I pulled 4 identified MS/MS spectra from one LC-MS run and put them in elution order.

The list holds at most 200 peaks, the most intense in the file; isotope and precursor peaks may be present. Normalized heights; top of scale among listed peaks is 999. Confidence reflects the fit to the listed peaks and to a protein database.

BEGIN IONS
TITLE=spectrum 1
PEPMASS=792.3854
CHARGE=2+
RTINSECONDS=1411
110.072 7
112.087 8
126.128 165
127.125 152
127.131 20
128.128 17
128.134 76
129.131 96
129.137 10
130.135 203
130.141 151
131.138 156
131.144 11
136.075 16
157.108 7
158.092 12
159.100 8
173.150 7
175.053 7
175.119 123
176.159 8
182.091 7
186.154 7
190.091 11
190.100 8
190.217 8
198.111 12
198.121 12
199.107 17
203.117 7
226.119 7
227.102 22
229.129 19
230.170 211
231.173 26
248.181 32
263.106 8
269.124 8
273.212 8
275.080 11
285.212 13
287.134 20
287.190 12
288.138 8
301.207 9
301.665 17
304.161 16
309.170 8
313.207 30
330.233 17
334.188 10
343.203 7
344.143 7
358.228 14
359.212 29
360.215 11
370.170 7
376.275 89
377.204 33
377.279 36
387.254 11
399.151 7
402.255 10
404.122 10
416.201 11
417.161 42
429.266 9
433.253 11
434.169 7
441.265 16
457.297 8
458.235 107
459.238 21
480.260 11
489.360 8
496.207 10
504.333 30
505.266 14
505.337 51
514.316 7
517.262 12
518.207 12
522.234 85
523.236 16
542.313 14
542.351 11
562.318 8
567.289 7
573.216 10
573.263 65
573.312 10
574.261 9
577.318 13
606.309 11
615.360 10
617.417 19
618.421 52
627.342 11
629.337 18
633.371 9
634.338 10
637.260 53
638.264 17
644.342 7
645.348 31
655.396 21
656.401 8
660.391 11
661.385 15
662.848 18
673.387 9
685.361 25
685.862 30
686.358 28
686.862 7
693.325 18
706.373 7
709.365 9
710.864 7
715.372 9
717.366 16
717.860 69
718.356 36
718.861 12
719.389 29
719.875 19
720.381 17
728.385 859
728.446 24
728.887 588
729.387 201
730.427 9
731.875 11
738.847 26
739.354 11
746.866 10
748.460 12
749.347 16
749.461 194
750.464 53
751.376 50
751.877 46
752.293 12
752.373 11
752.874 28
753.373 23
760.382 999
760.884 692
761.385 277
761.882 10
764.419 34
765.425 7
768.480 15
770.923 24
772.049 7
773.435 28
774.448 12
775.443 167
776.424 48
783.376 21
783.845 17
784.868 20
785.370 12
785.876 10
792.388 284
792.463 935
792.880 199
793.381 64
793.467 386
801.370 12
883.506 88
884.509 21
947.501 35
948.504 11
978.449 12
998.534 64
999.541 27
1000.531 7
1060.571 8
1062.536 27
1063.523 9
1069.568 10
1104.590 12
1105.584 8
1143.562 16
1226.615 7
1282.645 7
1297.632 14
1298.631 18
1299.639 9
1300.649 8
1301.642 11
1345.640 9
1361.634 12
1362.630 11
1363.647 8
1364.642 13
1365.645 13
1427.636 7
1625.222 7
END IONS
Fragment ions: immonium R-17 = 112.087 | tag reporter = 126.128 | tag reporter = 127.125 | tag reporter = 127.131 | tag reporter = 128.128 | tag reporter = 128.134 | tag reporter = 129.131 | tag reporter = 129.137 | tag reporter = 130.135 | tag reporter = 130.141 | tag reporter = 131.138 | tag reporter = 131.144 | y1-18 = 157.108 | y1-17 = 158.092 | y1 = 175.119 | whole tag = 230.170 | whole tag+i = 231.173 | y2-17 = 287.134 | y2-17+i = 288.138 | y2 = 304.161 | b1 = 377.204 | y3-17 = 434.169 | b2-64 = 441.265 | y4-64 = 458.235 | y4-64+i = 459.238 | b2 = 505.266 | y4 = 522.234 | y4+i = 523.236 | b3-64 = 542.313 | y5-64 = 573.263 | y5-64+i = 574.261 | b3 = 606.309 | y5 = 637.260 | y5+i = 638.264 | b4-64 = 655.396 | b4-64+i = 656.401 | b4 = 719.389 | y6 = 752.293 | prec-64^2 = 760.382 | prec-64^2+i = 760.884 | prec-64^2+2i = 761.385 | prec-64^2+3i = 761.882 | b5-64 = 768.480 | prec-18^2 = 783.376 | prec^2 = 792.388 | y7-64 = 801.370 | b6-64 = 883.506 | b6-64+i = 884.509 | b6 = 947.501 | b6+i = 948.504 | y8 = 978.449 | b7-64 = 998.534 | b7-64+i = 999.541 | b7 = 1062.536 | b8-64 = 1069.568 | y10-64 = 1143.562 | b10-64 = 1345.640
Sequence: [TMT6plex]-M[Oxidation]QTILDDAM[Oxidation]ER
Reliability: good, 90%
Other possibilities: n/a
Molecular formula: C61[13C]4H111N16[15N]O24S2
Monoisotopic mass: 1582.7534 Da
Measured neutral mass: 1582.756 Da

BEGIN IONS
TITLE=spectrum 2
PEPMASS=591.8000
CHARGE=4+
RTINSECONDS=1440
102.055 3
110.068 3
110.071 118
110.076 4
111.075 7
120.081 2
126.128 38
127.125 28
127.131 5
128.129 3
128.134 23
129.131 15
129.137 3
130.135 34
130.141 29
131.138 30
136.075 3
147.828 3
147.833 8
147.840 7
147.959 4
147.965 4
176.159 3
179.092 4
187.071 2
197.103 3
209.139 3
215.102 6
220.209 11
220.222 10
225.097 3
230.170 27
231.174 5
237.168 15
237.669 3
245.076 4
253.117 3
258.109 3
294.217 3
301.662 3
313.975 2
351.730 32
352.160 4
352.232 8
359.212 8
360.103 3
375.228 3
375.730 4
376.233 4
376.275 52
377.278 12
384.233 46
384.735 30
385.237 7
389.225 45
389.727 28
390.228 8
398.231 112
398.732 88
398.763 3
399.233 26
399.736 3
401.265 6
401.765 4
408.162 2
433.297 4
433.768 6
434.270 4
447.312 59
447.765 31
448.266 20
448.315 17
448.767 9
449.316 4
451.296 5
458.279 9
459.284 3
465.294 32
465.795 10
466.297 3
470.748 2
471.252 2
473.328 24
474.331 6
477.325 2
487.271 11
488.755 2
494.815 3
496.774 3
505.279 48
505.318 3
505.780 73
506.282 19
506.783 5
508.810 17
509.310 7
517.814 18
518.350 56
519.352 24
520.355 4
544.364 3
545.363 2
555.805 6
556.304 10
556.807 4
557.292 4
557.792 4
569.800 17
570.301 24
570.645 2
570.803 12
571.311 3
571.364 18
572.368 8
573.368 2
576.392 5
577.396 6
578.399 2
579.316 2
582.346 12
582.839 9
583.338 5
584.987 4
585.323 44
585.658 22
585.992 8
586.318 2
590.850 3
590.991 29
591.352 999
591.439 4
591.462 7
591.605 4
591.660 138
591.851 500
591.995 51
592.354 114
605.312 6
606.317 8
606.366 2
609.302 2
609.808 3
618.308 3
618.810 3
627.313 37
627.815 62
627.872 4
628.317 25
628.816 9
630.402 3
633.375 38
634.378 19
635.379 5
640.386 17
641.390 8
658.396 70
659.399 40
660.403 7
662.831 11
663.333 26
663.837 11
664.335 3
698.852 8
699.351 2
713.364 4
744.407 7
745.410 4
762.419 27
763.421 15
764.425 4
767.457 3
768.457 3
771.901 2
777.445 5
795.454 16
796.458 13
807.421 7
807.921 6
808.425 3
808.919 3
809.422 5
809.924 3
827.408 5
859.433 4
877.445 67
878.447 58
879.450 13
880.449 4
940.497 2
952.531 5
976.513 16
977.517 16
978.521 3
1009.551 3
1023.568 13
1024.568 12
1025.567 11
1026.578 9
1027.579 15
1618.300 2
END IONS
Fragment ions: immonium E = 102.055 | tag reporter = 126.128 | tag reporter = 127.125 | tag reporter = 127.131 | tag reporter = 128.129 | tag reporter = 128.134 | tag reporter = 129.131 | tag reporter = 129.137 | tag reporter = 130.135 | tag reporter = 130.141 | tag reporter = 131.138 | immonium Y = 136.075 | whole tag = 230.170 | whole tag+i = 231.174 | y2^2 = 237.168 | y2^2+i = 237.669 | b1 = 359.212 | y1 = 376.275 | y1+i = 377.278 | y2 = 473.328 | y2+i = 474.331 | b2 = 487.271 | y3 = 544.364 | y3+i = 545.363 | b4 = 713.364 | b5 = 827.408 | b6 = 940.497
Sequence: [TMT6plex]-EQPENLNYAGSSDGEAPK[TMT6plex]
Reliability: good, 90%
Other possibilities: n/a
Molecular formula: C95[13C]8H160N24[15N]2O37
Monoisotopic mass: 2363.1647 Da
Measured neutral mass: 2363.171 Da
Another precursor seems to contribute: [TMT6plex]-EVLSHVDEDAAK[TMT6plex] (3+), giving y2 = 447.312 | b2 = 458.279 | y3 = 518.350 | b3 = 571.364 | y4 = 633.375 | b4 = 658.396 | y5 = 762.419 | b5 = 795.454 | y6 = 877.445 | y7 = 976.513 | b7 = 1009.551

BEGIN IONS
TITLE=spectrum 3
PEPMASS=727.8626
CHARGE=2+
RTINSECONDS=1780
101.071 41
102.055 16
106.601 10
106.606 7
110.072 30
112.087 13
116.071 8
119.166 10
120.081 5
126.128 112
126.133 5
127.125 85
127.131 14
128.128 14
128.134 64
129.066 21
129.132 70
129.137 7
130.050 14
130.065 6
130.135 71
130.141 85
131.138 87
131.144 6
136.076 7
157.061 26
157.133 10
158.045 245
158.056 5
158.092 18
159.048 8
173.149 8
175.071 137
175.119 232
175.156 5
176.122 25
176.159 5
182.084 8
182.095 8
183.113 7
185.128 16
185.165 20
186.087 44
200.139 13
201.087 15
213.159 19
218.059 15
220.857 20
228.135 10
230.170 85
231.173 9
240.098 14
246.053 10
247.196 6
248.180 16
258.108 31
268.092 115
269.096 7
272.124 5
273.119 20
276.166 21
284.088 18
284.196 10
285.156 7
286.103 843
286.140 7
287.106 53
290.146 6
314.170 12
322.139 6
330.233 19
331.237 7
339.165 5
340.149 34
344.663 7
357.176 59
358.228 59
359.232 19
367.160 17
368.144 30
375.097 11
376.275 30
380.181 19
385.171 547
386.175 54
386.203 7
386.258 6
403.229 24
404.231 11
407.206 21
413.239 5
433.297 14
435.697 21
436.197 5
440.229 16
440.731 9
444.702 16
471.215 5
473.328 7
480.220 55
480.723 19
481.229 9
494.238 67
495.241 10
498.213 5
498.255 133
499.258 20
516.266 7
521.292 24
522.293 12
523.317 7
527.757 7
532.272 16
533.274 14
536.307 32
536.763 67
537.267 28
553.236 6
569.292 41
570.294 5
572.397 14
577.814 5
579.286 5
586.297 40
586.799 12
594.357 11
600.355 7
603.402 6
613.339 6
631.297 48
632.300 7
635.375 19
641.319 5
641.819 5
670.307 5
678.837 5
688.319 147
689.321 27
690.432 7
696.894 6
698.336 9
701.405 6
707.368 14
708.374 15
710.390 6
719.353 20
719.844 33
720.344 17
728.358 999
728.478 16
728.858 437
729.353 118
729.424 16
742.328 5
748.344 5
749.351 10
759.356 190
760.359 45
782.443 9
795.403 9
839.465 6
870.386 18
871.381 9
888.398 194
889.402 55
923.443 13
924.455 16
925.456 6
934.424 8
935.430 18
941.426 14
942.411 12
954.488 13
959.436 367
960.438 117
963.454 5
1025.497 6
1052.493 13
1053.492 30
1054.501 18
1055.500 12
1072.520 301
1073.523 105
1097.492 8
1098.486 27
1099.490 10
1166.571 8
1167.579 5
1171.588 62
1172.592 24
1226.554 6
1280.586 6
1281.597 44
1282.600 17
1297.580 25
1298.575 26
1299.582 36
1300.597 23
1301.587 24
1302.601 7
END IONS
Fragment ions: immonium Q = 101.071 | immonium E = 102.055 | immonium R-17 = 112.087 | tag reporter = 126.128 | tag reporter = 126.133 | tag reporter = 127.125 | tag reporter = 127.131 | tag reporter = 128.128 | tag reporter = 128.134 | tag reporter = 129.132 | tag reporter = 129.137 | tag reporter = 130.135 | tag reporter = 130.141 | tag reporter = 131.138 | tag reporter = 131.144 | immonium Y = 136.076 | y1-17 = 158.092 | y1 = 175.119 | y1+i = 176.122 | whole tag = 230.170 | whole tag+i = 231.173 | y2-17 = 273.119 | y2 = 290.146 | a1 = 330.233 | a1+i = 331.237 | b1 = 358.228 | b1+i = 359.232 | y3-17 = 386.203 | y3 = 403.229 | y3+i = 404.231 | b2 = 521.292 | b2+i = 522.293 | y4 = 532.272 | b3 = 707.368 | y6 = 748.344 | b5 = 923.443 | y7 = 934.424 | b6 = 1052.493 | y8 = 1097.492 | b8 = 1280.586
Sequence: [TMT6plex]-QYWSEELDR
Reliability: good, 90%
Other possibilities: n/a
Molecular formula: C62[13C]4H96N15[15N]O21
Monoisotopic mass: 1453.7040 Da
Measured neutral mass: 1453.711 Da

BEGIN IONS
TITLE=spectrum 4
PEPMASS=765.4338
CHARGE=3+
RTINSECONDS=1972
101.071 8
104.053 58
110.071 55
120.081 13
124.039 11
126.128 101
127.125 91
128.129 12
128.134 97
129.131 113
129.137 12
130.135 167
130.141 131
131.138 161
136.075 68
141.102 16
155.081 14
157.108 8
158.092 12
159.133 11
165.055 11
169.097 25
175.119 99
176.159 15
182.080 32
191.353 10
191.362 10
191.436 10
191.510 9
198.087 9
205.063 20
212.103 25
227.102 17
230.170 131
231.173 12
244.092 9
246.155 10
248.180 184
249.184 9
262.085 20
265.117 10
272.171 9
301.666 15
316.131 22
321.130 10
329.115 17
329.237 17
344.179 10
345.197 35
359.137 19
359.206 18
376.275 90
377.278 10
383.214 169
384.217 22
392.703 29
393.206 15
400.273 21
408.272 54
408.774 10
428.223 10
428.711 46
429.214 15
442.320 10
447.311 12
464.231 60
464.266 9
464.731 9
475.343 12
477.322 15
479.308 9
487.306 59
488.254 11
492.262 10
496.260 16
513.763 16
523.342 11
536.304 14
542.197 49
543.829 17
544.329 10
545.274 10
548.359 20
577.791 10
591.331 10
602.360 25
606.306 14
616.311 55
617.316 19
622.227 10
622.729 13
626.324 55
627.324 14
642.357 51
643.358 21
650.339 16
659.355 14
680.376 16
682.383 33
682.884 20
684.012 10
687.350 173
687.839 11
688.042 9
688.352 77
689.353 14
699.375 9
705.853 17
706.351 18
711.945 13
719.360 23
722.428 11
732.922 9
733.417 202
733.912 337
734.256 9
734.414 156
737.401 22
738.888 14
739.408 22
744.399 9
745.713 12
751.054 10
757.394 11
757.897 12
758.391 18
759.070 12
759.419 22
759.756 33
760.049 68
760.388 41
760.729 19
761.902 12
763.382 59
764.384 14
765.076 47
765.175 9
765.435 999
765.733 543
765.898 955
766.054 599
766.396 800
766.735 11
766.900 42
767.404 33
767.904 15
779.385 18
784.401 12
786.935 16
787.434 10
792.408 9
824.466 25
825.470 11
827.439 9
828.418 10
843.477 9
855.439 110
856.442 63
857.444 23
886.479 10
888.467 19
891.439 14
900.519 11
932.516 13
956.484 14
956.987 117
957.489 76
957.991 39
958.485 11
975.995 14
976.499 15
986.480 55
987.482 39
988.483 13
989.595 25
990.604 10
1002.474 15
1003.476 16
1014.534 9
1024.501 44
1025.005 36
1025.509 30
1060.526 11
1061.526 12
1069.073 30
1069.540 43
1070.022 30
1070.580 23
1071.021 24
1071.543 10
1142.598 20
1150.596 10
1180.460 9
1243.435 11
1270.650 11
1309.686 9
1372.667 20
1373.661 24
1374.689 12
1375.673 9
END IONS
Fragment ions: immonium H = 110.071 | tag reporter = 126.128 | tag reporter = 127.125 | tag reporter = 128.129 | tag reporter = 128.134 | tag reporter = 129.131 | tag reporter = 129.137 | tag reporter = 130.135 | tag reporter = 130.141 | tag reporter = 131.138 | y1-18 = 157.108 | y1-17 = 158.092 | y1 = 175.119 | whole tag = 230.170 | whole tag+i = 231.173 | y2 = 272.171 | y3 = 359.206 | b3^2 = 408.272 | b3^2+i = 408.774 | b5^2 = 479.308 | y4 = 496.260 | b6^2 = 543.829 | b6^2+i = 544.329 | y5-18 = 591.331 | b9^2 = 680.376 | y6 = 722.428 | b10^2 = 737.401 | prec-18^3 = 759.419 | prec-18^3+i = 759.756 | prec^3 = 765.435 | b11^2 = 786.935 | b11^2+i = 787.434 | b12^2 = 843.477
Sequence: [TMT6plex]-LK[TMT6plex]DAAESGENVLLHSPR
Reliability: good, 90%
Other possibilities: n/a
Molecular formula: C94[13C]8H170N26[15N]2O31
Monoisotopic mass: 2293.2796 Da
Measured neutral mass: 2293.280 Da

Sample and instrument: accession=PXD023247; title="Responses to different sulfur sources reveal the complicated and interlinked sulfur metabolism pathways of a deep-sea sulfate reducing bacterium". Species sampled: Oceanidesulfovibrio marinus. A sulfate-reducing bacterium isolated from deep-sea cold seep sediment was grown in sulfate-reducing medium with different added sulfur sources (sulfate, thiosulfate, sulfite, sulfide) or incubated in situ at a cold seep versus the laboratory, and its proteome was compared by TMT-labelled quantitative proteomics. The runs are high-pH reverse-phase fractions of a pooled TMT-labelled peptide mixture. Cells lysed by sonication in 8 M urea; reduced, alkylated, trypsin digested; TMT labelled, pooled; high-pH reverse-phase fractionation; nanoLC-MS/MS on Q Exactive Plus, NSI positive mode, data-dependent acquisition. Conditions of this sample: run type: fraction series; strain: CS1; material: cells. Enzyme: trypsin. The instrument was Q Exactive Plus, and the fragmentation method was HCD.